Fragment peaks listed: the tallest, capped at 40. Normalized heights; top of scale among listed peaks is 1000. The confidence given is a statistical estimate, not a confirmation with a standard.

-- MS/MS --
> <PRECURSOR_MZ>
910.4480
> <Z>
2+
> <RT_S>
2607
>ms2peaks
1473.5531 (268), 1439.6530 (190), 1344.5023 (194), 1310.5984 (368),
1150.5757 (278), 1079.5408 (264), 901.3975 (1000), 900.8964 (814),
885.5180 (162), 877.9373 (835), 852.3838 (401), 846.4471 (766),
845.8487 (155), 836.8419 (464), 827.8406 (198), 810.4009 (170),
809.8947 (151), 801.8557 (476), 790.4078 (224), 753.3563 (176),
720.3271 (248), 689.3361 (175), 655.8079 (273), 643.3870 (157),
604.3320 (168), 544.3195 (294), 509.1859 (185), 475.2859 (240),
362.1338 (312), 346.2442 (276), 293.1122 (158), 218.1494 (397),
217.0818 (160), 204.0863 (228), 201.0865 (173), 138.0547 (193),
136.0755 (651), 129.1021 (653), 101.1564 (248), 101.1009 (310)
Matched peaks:
m/z 201.0865: b2
m/z 544.3195: y5
m/z 643.3870: y6
m/z 753.3563: y14^2+
m/z 809.8947: y15^2+
m/z 810.4009: y15^2+ isotope
m/z 877.9373: precursor-CH4SO^2+
m/z 885.5180: y8
Proposed peptides:
* AEIEGDM(+15.99)GDNKVGLQAR picked at isotope +1 (prob. 0.65)
* something unlisted (prob. 0.35)

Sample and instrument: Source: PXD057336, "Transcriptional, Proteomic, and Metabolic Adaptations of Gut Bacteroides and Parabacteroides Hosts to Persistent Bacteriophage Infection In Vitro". Peptides were generated by digestion with trypsin. Instrument: Orbitrap Exploris 480, HCD.